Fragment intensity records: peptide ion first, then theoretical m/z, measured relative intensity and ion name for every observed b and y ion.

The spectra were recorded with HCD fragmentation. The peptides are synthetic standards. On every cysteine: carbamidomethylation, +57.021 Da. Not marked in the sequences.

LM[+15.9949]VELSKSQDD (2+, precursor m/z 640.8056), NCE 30
134.04 [21] "y1"
249.07 [14] "y2"
261.13 [100] "b2"
360.20 [21] "b3"
377.13 [2] "y3"
464.16 [5] "y4"
489.24 [16] "b4"
574.29 [9] "b10(2+)"
584.26 [8] "y10(2+)"
592.26 [17] "y5"
602.32 [6] "b5"
679.29 [40] "y6"
792.37 [33] "y7"
921.42 [37] "y8"
1020.48 [59] "y9"
1167.52 [5] "y10"

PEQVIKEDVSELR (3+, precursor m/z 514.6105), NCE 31
175.12 [32] "y1"
227.10 [81] "b2"
288.20 [73] "y2"
355.16 [68] "b3"
412.73 [12] "b7(2+)"
417.25 [14] "y3"
454.23 [62] "b4"
470.24 [32] "b8(2+)"
488.26 [35] "y8(2+)"
504.28 [100] "y4"
544.80 [20] "y9(2+)"
567.31 [26] "b5"
594.34 [31] "y10(2+)"
603.35 [53] "y5"
658.36 [64] "y11(2+)"
718.37 [69] "y6"
722.89 [80] "y12(2+)"
847.42 [83] "y7"
939.48 [8] "b8"
975.51 [43] "y8"
1088.59 [24] "y9"
1187.66 [4] "y10"

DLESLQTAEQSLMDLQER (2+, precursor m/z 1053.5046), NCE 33
175.12 [38] "y1"
229.12 [86] "b2"
304.16 [35] "y2"
358.16 [52] "b3"
432.22 [55] "y3"
445.19 [49] "b4"
545.30 [100] "y4"
558.28 [19] "b5"
560.28 [3] "y9(2+)"
660.33 [71] "y5"
686.34 [10] "b6"
787.38 [13] "b7"
791.37 [63] "y6"
858.42 [7] "b8"
904.46 [38] "y7"
987.46 [6] "b9"
991.49 [80] "y8"
1115.52 [2] "b10"
1119.55 [53] "y9"
1248.59 [80] "y10"
1319.63 [76] "y11"
1420.67 [92] "y12"
1548.73 [42] "y13"
1661.82 [8] "y14"
1748.85 [8] "y15"

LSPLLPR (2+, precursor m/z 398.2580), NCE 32
175.12 [12] "y1"
201.12 [17] "b2"
272.17 [33] "y2"
298.20 [86] "y5(2+)"
341.72 [2] "y6(2+)"
385.26 [85] "y3"
411.26 [1] "b4"
498.34 [100] "y4"
595.39 [99] "y5"
682.42 [14] "y6"

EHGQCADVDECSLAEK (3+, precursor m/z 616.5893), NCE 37
147.11 [39] "y1"
226.60 [5] "b4(2+)"
267.11 [61] "b2"
276.16 [33] "y2"
306.61 [12] "b5(2+)"
324.13 [21] "b3"
342.13 [10] "b6(2+)"
347.19 [94] "y3"
354.17 [4] "y6(2+)"
399.65 [13] "b7(2+)"
452.19 [48] "b4"
460.28 [37] "y4"
476.21 [2] "y8(2+)"
506.69 [2] "b9(2+)"
547.31 [63] "y5"
612.22 [50] "b5"
683.26 [33] "b6"
707.34 [69] "y6"
798.28 [100] "b7"
836.38 [42] "y7"
897.35 [14] "b8"
951.41 [82] "y8"
1012.38 [10] "b9"
1050.48 [13] "y9"
1141.42 [4] "b10"
1165.50 [9] "y10"

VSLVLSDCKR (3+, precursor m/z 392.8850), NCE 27
175.12 [10] "y1"
187.11 [21] "b2"
232.13 [12] "y3(2+)"
289.64 [1] "y4(2+)"
300.19 [27] "b3"
303.21 [2] "y2"
333.16 [11] "y5(2+)"
389.70 [59] "y6(2+)"
439.23 [58] "y7(2+)"
463.24 [15] "y3"
495.77 [30] "y8(2+)"
539.29 [75] "y9(2+)"
578.27 [15] "y4"
665.30 [89] "y5"
778.39 [100] "y6"
877.46 [30] "y7"

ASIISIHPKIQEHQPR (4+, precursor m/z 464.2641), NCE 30
159.08 [15] "b2"
175.12 [1] "y1"
269.15 [4] "y4(2+)"
272.17 [7] "y2"
378.21 [3] "y9(3+)"
397.70 [1] "y6(2+)"
400.23 [5] "y3"
423.90 [32] "y10(3+)"
454.24 [3] "y7(2+)"
461.59 [8] "y11(3+)"
490.60 [59] "y12(3+)"
518.29 [5] "y8(2+)"
528.30 [100] "y13(3+)"
537.29 [8] "y4"
565.99 [16] "y14(3+)"
566.81 [88] "y9(2+)"
595.00 [10] "y15(3+)"
635.34 [38] "y10(2+)"
666.33 [5] "y5"
691.89 [8] "y11(2+)"
735.40 [58] "y12(2+)"
791.94 [25] "b14(2+)"
794.39 [5] "y6"
907.47 [4] "y7"
1035.57 [3] "y8"
1132.62 [12] "y9"

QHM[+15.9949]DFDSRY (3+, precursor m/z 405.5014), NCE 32
182.08 [8] "y1"
264.60 [4] "b4(2+)"
266.12 [8] "b2"
338.18 [8] "y2"
413.16 [3] "b3"
425.21 [100] "y3"
528.19 [6] "b4"
540.24 [74] "y4"
687.31 [8] "y5"
802.34 [4] "y6"

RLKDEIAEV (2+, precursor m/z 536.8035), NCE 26
118.09 [7] "y1"
247.13 [13] "y2"
270.19 [3] "b2"
318.17 [16] "y3"
378.22 [9] "b6(2+)"
398.29 [2] "b3"
413.74 [14] "b7(2+)"
431.25 [2] "y4"
478.26 [100] "b8(2+)"
513.31 [11] "b4"
642.36 [11] "b5"
755.44 [41] "b6"
826.48 [67] "b7"
955.52 [14] "b8"

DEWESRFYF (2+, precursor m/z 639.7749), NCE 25
166.09 [51] "y1"
245.08 [53] "b2"
329.15 [34] "y2"
402.17 [10] "b6(2+)"
431.16 [16] "b3"
475.70 [5] "b7(2+)"
517.74 [71] "y7(2+)"
557.24 [7] "b8(2+)"
560.20 [7] "b4"
632.32 [9] "y4"
719.35 [77] "y5"
803.33 [26] "b6"
848.39 [100] "y6"
950.40 [76] "b7"
1034.47 [91] "y7"
1113.46 [61] "b8"

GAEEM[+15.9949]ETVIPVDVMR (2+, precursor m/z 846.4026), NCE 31
129.07 [4] "b2"
175.12 [6] "y1"
258.11 [5] "b3"
306.16 [3] "y2"
387.15 [4] "b4"
405.23 [11] "y3"
520.25 [4] "y4"
534.19 [4] "b5"
619.32 [2] "y5"
663.23 [3] "b6"
716.38 [100] "y6"
764.28 [3] "b7"
829.46 [38] "y7"
863.35 [4] "b8"
928.53 [19] "y8"
976.43 [1] "b9"
1029.58 [20] "y9"
1158.62 [14] "y10"
1305.65 [4] "y11"

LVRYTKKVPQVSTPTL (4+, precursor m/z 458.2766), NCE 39
132.10 [100] "y1"
213.16 [7] "b2"
233.15 [9] "y2"
297.19 [5] "b7(3+)"
330.20 [3] "y3"
362.57 [4] "b9(3+)"
369.26 [13] "b3"
381.24 [2] "b6(2+)"
399.91 [3] "y11(3+)"
405.25 [5] "b10(3+)"
438.27 [11] "b11(3+)"
445.28 [12] "b7(2+)"
494.82 [36] "b8(2+)"
500.97 [2] "b13(3+)"
532.32 [4] "b4"
533.32 [3] "b14(3+)"
543.35 [6] "b9(2+)"
599.36 [8] "y11(2+)"
607.37 [29] "b10(2+)"
633.37 [16] "b5"
656.91 [8] "b11(2+)"
700.42 [5] "b12(2+)"
750.95 [5] "b13(2+)"
761.47 [20] "b6"
889.56 [14] "b7"
988.63 [16] "b8"

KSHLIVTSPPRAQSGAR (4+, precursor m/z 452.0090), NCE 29
175.12 [3] "y1"
233.64 [3] "b4(2+)"
290.18 [13] "b5(2+)"
313.84 [15] "y9(3+)"
339.72 [10] "b6(2+)"
342.85 [1] "y10(3+)"
353.19 [7] "b3"
390.24 [4] "b7(2+)"
421.73 [19] "y8(2+)"
433.76 [2] "b8(2+)"
466.28 [22] "b4"
470.26 [71] "y9(2+)"
513.78 [54] "y10(2+)"
559.64 [2] "y16(3+)"
564.30 [100] "y11(2+)"
579.36 [16] "b5"
613.83 [63] "y12(2+)"
670.38 [4] "y13(2+)"
678.43 [4] "b6"
726.92 [1] "y14(2+)"

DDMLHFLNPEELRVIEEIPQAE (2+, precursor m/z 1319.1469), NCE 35
148.06 [1] "y1"
219.10 [1] "y2"
231.06 [2] "b2"
347.16 [5] "y3"
362.10 [18] "b3"
444.21 [100] "y4"
475.19 [5] "b4"
557.29 [7] "y5"
612.24 [53] "b5"
759.31 [41] "b6"
805.89 [2] "b13(2+)"
855.42 [3] "b14(2+)"
872.40 [23] "b7"
911.96 [3] "b15(2+)"
976.48 [4] "b16(2+)"
986.44 [19] "b8"
1041.00 [23] "b17(2+)"
1082.06 [3] "y18(2+)"
1097.55 [14] "b18(2+)"
1183.63 [2] "y10"
1210.10 [3] "b20(2+)"
1245.62 [2] "b21(2+)"
1296.72 [4] "y11"